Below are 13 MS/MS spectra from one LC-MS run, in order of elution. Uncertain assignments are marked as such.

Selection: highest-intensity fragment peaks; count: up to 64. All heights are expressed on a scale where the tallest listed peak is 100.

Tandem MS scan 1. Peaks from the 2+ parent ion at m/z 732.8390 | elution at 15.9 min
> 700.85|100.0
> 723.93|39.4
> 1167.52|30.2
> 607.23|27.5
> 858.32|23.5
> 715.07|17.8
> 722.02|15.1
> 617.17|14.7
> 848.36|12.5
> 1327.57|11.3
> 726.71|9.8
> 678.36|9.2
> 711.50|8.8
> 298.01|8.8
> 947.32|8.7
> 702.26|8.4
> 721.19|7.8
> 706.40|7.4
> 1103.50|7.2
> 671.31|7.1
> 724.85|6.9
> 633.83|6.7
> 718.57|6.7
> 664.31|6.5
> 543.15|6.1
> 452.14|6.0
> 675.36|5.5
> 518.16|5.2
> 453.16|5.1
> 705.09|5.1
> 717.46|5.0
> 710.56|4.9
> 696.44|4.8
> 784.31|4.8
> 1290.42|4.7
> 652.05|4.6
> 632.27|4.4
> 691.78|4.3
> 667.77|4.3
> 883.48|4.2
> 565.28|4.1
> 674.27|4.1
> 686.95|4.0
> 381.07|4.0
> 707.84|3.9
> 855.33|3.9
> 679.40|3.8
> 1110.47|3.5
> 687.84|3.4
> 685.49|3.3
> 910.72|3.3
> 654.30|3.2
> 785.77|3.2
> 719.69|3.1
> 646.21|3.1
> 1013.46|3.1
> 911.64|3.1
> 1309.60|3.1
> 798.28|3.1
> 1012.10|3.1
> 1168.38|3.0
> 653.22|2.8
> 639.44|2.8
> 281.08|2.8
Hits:
- HC[Carbamidomethyl]GYVLQPSTM[Oxidation]R [0.60]
- HC[Carbamidomethyl]GYVLQP[Oxidation]STMR [0.35]
The fragments leave the site open.
Observed mass: 1463.663 Da
Assigned peaks (first sequence):
298.01  b2
518.16  b4
607.23  y5
617.17  b5
664.31  y11^2
702.26  a6
723.93  p-18^2
848.36  y7
858.32  b7
947.32  y8
1110.47  y9
1167.52  y10
1168.38  y10 isotope
1290.42  b11
1309.60  y11-18
1327.57  y11

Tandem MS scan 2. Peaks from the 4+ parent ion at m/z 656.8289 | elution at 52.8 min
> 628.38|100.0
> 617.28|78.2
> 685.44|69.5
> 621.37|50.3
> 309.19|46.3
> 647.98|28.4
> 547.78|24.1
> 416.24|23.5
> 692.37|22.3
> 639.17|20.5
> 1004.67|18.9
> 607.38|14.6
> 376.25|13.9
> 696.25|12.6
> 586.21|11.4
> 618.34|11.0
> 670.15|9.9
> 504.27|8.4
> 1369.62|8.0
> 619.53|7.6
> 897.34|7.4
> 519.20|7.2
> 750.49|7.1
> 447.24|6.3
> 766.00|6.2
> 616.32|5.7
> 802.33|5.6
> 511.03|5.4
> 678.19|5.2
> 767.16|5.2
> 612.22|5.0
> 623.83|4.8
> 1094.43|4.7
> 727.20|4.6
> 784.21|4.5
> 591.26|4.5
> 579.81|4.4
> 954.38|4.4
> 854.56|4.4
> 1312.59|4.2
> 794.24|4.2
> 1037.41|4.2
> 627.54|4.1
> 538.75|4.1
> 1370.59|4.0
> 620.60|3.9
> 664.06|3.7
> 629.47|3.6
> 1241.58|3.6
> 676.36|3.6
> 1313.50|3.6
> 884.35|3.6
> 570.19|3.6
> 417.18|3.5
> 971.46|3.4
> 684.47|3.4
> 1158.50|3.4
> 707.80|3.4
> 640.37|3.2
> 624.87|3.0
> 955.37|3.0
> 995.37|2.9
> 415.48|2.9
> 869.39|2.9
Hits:
- [TMT6plex]-GEP[Oxidation]GP[Oxidation]P[Oxidation]GPAGFAGPP[Oxidation]GADGQP[Oxidation]GAK[TMT6plex] [0.55]
- [TMT6plex]-GEP[Oxidation]GPP[Oxidation]GP[Oxidation]AGFAGPP[Oxidation]GADGQP[Oxidation]GAK[TMT6plex] [0.15]
The fragments leave the site open.
Observed mass: 2623.286 Da
Assigned peaks (first sequence):
309.19  y4^2
376.25  y1
416.24  b2
417.18  b2 isotope
447.24  y2
504.27  y3
547.78  b10^2
579.81  y10^2
586.21  b4
617.28  y4
618.34  y4 isotope
621.37  b11^2
628.38  y11^2
647.98  b12-18^2 or y12-18^2
685.44  b13^2
692.37  y13^2
766.00  y14^2
802.33  y6
854.56  b17^2
869.39  b7
971.46  y8-17
995.37  b20-18^2
1004.67  b20^2
1037.41  b9
1094.43  b10
1158.50  y10
1241.58  b11
1369.62  b13
1370.59  b13 isotope

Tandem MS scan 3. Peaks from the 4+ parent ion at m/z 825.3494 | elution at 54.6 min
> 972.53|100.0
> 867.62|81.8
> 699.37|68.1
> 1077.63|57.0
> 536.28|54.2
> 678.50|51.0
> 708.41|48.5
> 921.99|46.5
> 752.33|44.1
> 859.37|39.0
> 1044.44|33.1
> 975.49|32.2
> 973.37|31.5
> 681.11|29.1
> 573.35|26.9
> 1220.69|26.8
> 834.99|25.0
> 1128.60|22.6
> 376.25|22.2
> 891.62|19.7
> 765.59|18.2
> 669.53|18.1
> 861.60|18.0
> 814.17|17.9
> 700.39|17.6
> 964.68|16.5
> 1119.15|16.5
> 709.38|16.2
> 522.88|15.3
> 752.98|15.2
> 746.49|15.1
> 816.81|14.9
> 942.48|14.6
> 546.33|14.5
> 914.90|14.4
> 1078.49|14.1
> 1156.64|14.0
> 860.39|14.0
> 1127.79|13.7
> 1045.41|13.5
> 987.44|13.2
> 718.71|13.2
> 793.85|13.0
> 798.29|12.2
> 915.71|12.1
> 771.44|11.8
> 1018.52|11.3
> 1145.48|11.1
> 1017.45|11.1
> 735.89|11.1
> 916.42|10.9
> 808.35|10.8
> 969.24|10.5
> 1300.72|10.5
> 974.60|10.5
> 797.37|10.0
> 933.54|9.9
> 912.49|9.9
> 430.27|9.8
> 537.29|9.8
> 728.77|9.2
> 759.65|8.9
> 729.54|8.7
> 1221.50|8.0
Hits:
- C[Carbamidomethyl]RPC[Carbamidomethyl]DC[Carbamidomethyl]HEAGTAPGVC[Carbamidomethyl]DPLTGQC[Carbamidomethyl]YC[Carbamidomethyl]K[TMT6plex] [0.90]
Cleavages seen: 11 of 25
Observed mass: 3297.368 Da
Assigned peaks:
376.25  y1
430.27  y4^2
522.88  y6^2
536.28  y2
537.29  y2 isotope
573.35  y7^2
678.50  y9^2
699.37  y3
700.39  y3 isotope
708.41  b12^2
735.89  y10^2
752.33  b20^3
834.99  b15^2
859.37  y4
860.39  y4 isotope
867.62  b23^3
914.90  b16^2
921.99  b24^3
942.48  y14^2
972.53  b17^2
987.44  y5
1044.44  y6
1045.41  y6 isotope
1077.63  b19^2
1145.48  y7
1156.64  b21^2
1220.69  b22^2
1300.72  b23^2

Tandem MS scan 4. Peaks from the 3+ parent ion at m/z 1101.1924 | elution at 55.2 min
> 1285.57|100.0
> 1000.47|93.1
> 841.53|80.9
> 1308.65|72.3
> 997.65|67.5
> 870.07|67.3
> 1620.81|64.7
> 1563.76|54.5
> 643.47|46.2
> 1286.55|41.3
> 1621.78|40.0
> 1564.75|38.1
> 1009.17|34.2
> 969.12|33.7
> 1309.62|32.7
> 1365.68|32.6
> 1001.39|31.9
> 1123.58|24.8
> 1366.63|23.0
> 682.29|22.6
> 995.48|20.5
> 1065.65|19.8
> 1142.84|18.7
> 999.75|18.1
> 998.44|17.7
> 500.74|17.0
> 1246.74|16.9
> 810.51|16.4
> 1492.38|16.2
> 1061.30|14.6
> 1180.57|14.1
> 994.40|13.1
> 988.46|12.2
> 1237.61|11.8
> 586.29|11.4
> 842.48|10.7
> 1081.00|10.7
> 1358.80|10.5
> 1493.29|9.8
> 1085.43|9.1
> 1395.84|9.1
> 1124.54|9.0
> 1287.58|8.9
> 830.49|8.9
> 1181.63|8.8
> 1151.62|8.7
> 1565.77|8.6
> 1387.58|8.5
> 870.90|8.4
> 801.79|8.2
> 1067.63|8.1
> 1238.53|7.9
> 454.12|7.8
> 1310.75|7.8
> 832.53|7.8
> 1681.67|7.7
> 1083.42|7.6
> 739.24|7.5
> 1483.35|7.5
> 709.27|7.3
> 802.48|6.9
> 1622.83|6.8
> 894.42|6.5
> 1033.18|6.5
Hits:
- [TMT6plex]-GPQGLQGQQGGAGPTGPP[Oxidation]GEP[Oxidation]GDP[Oxidation]GPM[Oxidation]GPIGSR [0.20]
- [TMT6plex]-GPQGLQGQQGGAGPTGPP[Oxidation]GEP[Oxidation]GDP[Oxidation]GP[Oxidation]MGPIGSR [0.10]
The fragments leave the site open.
Observed mass: 3300.555 Da
Assigned peaks (first sequence):
500.74  y10^2
586.29  y6
643.47  y13^2
682.29  b5
801.79  b16-18^2
810.51  b6
830.49  y8
832.53  y17-18^2
841.53  y17^2
870.07  y18^2
969.12  y20^2
988.46  y21-18^2
995.48  b8
997.65  y21^2
1000.47  y10
1001.39  y10 isotope
1009.17  b20^2
1033.18  y22^2
1061.30  y23^2
1065.65  b21^2
1081.00  y24-18^2
1123.58  b9
1124.54  b9 isotope
1151.62  b23^2
1180.57  b10
1181.63  b10 isotope
1237.61  b11
1238.53  b11 isotope
1246.74  y27^2
1285.57  y13
1286.55  y13 isotope
1308.65  b12
1309.62  b12 isotope
1358.80  b27^2
1365.68  b13
1366.63  b13 isotope
1395.84  y30^2
1483.35  b30-18^2
1492.38  b30^2
1563.76  b15
1564.75  b15 isotope
1620.81  b16
1621.78  b16 isotope
1681.67  y17

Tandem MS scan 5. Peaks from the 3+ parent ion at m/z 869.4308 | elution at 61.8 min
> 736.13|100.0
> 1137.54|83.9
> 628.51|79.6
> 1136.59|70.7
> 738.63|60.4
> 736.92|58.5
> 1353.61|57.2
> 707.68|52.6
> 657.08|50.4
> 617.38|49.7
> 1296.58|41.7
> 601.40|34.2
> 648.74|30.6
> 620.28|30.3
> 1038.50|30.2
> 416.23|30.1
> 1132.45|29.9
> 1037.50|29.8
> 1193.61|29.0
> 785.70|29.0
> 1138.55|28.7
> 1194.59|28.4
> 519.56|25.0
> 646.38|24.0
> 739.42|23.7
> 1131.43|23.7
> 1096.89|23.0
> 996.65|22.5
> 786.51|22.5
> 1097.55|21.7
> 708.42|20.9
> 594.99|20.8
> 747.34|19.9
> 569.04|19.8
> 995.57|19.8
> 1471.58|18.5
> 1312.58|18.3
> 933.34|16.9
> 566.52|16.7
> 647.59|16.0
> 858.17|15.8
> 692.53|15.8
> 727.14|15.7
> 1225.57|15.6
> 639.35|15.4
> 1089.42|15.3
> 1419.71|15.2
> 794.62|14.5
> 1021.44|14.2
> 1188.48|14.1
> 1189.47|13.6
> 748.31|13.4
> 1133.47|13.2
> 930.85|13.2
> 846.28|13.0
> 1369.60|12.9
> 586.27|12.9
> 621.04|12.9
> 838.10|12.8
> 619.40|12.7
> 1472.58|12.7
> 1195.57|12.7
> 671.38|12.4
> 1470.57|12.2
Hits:
- [TMT6plex]-TGP[Oxidation]P[Oxidation]GPP[Oxidation]GVVGPQGPTGETGPMGER [0.30]
Observed mass: 2605.271 Da
Assigned peaks:
566.52  y11^2
594.99  y12^2
646.38  y6
671.38  b5
707.68  y14^2
736.13  y15^2
738.63  b14^2
747.34  y7
785.70  y16^2
930.85  b18^2
933.34  y9
1037.50  b9
1131.43  y11
1136.59  b10
1188.48  y12
1193.61  b11
1470.57  y15

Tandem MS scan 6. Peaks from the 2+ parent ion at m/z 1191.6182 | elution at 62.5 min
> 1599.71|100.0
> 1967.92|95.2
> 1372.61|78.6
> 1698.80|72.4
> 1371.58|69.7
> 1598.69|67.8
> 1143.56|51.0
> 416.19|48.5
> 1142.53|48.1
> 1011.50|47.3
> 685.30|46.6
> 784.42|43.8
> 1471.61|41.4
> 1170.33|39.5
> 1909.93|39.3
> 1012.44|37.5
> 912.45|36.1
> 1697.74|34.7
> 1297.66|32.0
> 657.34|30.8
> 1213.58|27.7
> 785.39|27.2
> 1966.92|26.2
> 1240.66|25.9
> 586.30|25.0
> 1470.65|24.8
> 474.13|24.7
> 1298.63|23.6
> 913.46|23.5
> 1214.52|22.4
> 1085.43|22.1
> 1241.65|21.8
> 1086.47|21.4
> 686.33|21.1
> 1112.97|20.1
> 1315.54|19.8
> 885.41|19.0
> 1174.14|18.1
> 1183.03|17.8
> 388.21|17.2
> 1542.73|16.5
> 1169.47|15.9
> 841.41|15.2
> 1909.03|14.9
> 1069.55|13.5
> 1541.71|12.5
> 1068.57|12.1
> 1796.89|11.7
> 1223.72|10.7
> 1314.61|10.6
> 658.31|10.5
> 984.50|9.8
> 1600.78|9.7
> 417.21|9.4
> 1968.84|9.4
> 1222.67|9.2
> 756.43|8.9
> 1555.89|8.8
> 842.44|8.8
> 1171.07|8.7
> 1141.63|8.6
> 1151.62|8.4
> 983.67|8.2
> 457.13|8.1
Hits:
- [TMT6plex]-GEP[Oxidation]GVVGAVGTAGP[Oxidation]SGPSGLP[Oxidation]GER [0.30]
- [TMT6plex]-GEP[Oxidation]GVVGAVGTAGPSGP[Oxidation]SGLP[Oxidation]GER [0.05]
The fragments leave the site open.
Observed mass: 2381.222 Da
Assigned peaks (first sequence):
388.21  a2
416.19  b2
417.21  b2 isotope
457.13  y4-17
474.13  y4
586.30  b4
657.34  a5
685.30  b5
756.43  a6
784.42  b6
785.39  b6 isotope
841.41  b7
842.44  b7 isotope
885.41  y9
912.45  b8
913.46  b8 isotope
1011.50  b9
1012.44  b9 isotope
1068.57  b10
1085.43  y11
1141.63  a11
1142.53  y12
1151.62  b11-18
1169.47  b11
1213.58  y13
1214.52  y13 isotope
1222.67  b12-18
1240.66  b12
1241.65  b12 isotope
1297.66  b13
1298.63  b13 isotope
1314.61  y14
1371.58  y15
1470.65  y16
1541.71  y17
1598.69  y18
1697.74  y19
1796.89  y20
1909.03  b20
1966.92  y22

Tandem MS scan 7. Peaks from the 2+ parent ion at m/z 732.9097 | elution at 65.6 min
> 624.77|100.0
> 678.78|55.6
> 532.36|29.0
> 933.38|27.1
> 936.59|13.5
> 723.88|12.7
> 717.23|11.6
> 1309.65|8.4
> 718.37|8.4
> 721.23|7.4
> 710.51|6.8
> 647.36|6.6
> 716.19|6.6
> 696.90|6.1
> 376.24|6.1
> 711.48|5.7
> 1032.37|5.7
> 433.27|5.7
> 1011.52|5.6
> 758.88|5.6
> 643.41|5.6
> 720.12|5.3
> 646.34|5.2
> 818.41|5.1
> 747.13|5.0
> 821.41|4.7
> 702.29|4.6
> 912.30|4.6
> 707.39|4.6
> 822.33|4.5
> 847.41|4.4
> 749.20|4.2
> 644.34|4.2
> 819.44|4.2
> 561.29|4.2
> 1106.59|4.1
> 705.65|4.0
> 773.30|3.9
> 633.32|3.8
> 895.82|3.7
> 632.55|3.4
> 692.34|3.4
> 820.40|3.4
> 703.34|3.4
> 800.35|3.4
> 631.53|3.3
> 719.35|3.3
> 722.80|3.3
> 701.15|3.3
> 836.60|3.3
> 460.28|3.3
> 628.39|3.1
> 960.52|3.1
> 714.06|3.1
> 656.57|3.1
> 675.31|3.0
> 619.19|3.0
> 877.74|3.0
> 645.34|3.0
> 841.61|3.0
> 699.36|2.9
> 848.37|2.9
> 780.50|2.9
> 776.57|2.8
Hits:
- [TMT6plex]-ETWTAN[Deamidated]VGK[TMT6plex] [0.99]
Cleavages seen: 8 of 8
Observed mass: 1463.805 Da
Assigned peaks:
376.24  y1
433.27  y2
460.28  b2
532.36  y3
628.39  b3-18
646.34  b3
647.36  y4
718.37  y5
723.88  p-18^2
800.35  b5-18
818.41  b5
933.38  b6
1106.59  y8

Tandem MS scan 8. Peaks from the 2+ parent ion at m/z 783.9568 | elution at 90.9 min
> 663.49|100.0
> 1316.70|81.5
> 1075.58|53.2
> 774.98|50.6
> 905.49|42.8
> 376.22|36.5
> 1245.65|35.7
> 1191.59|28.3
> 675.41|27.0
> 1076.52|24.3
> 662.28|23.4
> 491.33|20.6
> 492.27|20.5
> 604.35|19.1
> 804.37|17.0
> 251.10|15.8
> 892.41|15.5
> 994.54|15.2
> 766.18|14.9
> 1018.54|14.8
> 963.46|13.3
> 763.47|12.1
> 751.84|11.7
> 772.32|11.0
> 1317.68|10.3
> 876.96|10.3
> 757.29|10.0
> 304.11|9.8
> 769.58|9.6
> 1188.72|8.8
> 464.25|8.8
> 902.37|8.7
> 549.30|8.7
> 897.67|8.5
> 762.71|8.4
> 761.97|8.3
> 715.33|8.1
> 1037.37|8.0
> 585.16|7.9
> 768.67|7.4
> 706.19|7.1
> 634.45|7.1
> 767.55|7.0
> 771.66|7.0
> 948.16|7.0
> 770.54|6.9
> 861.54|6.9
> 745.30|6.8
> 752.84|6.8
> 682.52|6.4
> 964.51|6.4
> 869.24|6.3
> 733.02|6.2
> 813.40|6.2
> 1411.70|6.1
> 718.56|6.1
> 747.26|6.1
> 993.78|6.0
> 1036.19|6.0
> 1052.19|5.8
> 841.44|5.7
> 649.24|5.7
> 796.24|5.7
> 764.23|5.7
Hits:
- HLAGLGLTEAIDK[TMT6plex] [0.99]
Cleavages seen: 12 of 12
Observed mass: 1565.899 Da
Assigned peaks:
251.10  b2
304.11  b3-18
376.22  y1
464.25  a5
491.33  y2
492.27  b5
549.30  b6
604.35  y3
634.45  a7
662.28  b7
675.41  y4
715.33  y12^2
745.30  b8-18
763.47  b8
774.98  p-18^2
804.37  y5
892.41  b9
905.49  y6
963.46  b10
964.51  b10 isotope
1018.54  y7
1075.58  y8
1188.72  y9
1191.59  b12
1245.65  y10
1316.70  y11
1317.68  y11 isotope
1411.70  y12-18

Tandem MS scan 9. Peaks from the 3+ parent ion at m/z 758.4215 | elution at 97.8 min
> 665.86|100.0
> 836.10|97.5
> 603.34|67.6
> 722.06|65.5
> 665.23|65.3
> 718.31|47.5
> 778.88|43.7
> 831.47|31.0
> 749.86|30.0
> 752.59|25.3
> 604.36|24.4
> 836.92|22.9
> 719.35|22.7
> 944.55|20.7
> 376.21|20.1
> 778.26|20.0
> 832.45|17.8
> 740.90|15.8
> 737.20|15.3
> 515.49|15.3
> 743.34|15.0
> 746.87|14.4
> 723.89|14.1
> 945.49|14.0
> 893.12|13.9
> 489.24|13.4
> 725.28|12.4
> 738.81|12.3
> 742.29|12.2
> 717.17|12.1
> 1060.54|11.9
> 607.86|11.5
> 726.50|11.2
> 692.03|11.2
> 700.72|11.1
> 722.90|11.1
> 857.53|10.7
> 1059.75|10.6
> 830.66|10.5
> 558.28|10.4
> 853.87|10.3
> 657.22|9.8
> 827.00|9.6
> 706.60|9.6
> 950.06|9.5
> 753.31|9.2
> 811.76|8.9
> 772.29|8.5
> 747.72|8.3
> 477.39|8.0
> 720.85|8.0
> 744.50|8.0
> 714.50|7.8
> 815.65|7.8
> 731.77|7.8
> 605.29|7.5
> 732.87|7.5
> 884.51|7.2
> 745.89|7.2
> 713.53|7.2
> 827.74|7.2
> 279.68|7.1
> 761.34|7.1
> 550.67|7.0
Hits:
- [TMT6plex]-GRDTLQEANDILN[Deamidated]NLK[TMT6plex] [0.90]
- [TMT6plex]-GRDTLQEANDILNN[Deamidated]LK[TMT6plex] [0.10]
The fragments leave the site open.
Cleavages seen: 10 of 15
Observed mass: 2272.243 Da
Assigned peaks (first sequence):
279.68  b3^2
376.21  y1
489.24  y2
515.49  b7^2
550.67  b8^2
558.28  b3
603.34  y3
604.36  y3 isotope
607.86  b9^2
665.23  b10^2
718.31  y4
719.35  y4 isotope
722.06  b11^2
752.59  p-18^3
778.88  b12^2
827.00  b13-18^2
831.47  y5
832.45  y5 isotope
836.10  b13^2
893.12  b14^2
944.55  y6
945.49  y6 isotope

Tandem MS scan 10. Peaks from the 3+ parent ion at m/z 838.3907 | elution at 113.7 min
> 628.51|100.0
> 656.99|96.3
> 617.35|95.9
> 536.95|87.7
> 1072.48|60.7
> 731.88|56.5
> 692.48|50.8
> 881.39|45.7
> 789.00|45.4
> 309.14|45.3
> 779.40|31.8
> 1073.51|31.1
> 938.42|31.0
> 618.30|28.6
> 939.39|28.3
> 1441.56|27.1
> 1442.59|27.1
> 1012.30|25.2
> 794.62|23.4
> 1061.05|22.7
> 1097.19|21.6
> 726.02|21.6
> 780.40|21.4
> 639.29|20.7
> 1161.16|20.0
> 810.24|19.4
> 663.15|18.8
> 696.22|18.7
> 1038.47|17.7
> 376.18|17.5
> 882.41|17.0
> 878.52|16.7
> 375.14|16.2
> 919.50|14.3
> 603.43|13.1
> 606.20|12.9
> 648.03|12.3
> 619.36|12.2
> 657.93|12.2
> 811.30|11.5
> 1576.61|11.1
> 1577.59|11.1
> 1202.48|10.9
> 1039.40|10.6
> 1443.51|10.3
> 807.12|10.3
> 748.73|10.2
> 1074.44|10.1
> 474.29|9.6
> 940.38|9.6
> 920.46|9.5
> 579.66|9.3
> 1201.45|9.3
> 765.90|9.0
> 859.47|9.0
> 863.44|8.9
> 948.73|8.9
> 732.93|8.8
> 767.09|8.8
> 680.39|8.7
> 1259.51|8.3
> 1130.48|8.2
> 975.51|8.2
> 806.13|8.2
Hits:
- [TMT6plex]-EGYTVC[Carbamidomethyl]VDC[Carbamidomethyl]QPPAMN[Deamidated]SVSLR [0.95]
Cleavages seen: 10 of 19
Observed mass: 2512.150 Da
Assigned peaks:
375.14  y3
474.29  y4
536.95  y10^2
680.39  b4
779.40  b5
807.12  y7
878.52  y8
919.50  b14^2
975.51  y9
1038.47  b7
1039.40  b7 isotope
1061.05  b17-18^2
1072.48  y10
1073.51  y10 isotope
1161.16  b19-18^2
1441.56  b10
1442.59  b10 isotope

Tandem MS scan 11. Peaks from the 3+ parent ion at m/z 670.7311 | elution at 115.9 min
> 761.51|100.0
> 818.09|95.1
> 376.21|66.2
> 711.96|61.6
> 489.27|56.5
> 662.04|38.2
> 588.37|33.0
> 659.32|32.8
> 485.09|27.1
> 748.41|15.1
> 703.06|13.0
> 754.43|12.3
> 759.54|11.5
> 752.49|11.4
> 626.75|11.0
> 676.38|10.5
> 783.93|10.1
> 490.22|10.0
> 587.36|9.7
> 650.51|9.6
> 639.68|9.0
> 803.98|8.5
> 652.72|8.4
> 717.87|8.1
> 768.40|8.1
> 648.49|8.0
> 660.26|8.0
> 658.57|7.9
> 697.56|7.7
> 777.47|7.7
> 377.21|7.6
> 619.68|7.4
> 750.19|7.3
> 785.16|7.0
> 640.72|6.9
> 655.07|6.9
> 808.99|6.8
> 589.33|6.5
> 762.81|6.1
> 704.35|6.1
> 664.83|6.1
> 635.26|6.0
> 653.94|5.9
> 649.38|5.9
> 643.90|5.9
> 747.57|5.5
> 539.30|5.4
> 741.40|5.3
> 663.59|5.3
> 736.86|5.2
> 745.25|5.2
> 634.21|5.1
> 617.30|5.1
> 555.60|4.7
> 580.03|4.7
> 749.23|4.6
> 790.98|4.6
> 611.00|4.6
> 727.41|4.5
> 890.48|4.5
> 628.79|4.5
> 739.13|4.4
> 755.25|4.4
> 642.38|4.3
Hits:
- TELLQRPGIEDVAVLK[TMT6plex] [0.99]
Cleavages seen: 4 of 15
Observed mass: 2009.171 Da
Assigned peaks:
376.21  y1
377.21  y1 isotope
489.27  y2
490.22  y2 isotope
588.37  y3
589.33  y3 isotope
659.32  y4
660.26  y4 isotope
676.38  b12^2
703.06  b13-18^2
711.96  b13^2
752.49  b14-18^2
761.51  b14^2
768.40  y12-18^2
818.09  b15^2

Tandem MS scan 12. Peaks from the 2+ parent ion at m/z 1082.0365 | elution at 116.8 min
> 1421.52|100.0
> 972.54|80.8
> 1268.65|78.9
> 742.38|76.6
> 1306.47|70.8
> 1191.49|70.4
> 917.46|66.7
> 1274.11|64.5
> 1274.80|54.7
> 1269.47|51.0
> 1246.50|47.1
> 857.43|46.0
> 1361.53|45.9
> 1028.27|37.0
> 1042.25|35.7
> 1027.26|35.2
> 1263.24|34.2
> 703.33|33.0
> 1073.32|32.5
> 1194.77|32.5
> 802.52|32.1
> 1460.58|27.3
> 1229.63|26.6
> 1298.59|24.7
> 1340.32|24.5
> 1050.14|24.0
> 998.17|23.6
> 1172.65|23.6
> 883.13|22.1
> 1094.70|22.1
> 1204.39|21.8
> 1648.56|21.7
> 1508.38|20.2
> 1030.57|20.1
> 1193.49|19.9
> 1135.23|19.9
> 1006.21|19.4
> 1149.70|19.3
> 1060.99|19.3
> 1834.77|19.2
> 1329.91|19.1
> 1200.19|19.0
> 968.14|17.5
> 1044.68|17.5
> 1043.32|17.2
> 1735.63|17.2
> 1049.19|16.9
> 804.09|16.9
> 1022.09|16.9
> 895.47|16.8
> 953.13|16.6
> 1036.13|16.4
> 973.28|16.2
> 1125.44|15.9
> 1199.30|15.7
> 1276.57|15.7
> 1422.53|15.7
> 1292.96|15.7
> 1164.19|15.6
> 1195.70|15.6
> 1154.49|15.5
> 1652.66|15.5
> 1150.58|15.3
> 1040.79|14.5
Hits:
- [TMT6plex]-VVSGMVN[Deamidated]C[Carbamidomethyl]NDDQGVLLGR [0.95]
Cleavages seen: 9 of 17
Observed mass: 2162.058 Da
Assigned peaks:
703.33  b5
742.38  y7
802.52  b6
857.43  y8
917.46  b7
972.54  y9
1073.32  p-18^2
1191.49  b9
1246.50  y11
1306.47  b10
1361.53  y12
1421.52  b11
1422.53  b11 isotope
1460.58  y13
1648.56  y15
1735.63  y16
1834.77  y17

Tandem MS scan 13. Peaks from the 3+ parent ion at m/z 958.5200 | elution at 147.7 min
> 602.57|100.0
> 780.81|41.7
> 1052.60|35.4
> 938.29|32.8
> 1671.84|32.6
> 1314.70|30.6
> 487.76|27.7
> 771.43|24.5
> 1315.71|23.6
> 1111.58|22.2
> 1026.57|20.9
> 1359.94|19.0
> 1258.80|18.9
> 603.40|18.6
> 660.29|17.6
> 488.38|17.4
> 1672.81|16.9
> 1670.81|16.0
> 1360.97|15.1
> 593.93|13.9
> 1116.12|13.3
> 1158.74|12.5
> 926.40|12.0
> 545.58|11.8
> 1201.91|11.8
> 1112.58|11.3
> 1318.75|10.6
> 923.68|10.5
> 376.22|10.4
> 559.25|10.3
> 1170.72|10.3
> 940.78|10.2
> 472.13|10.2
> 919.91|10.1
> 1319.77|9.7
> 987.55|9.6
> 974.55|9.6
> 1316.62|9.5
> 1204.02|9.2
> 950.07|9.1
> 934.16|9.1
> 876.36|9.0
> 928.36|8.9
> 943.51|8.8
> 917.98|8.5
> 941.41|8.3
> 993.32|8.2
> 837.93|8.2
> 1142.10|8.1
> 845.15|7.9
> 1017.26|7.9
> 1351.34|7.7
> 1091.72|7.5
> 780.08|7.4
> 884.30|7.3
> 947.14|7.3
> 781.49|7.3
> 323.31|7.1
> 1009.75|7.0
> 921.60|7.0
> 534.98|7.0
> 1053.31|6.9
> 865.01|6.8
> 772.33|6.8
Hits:
- [TMT6plex]-EISPDTTLLDLQN[Deamidated]NDISELRK[TMT6plex] [0.90]
- [TMT6plex]-EISPDTTLLDLQNN[Deamidated]DISELRK[TMT6plex] [0.05]
The fragments leave the site open.
Cleavages seen: 11 of 20
Observed mass: 2872.538 Da
Assigned peaks (first sequence):
323.31  y3^2
376.22  y1
472.13  b2
545.58  y7^2
559.25  b3
602.57  y8^2
771.43  b5
772.33  b5 isotope
780.81  y11^2
837.93  y12^2
974.55  y6
1201.91  y19^2
1314.70  b10
1315.71  b10 isotope
1318.75  y9
1319.77  y9 isotope
1670.81  b13

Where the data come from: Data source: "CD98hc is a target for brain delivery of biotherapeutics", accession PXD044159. Species: Homo sapiens. Protein digestion was performed with trypsin. Fragment spectra were generated by CID and measured on Orbitrap Fusion. The fragment scans are low resolution (about ±0.5 m/z).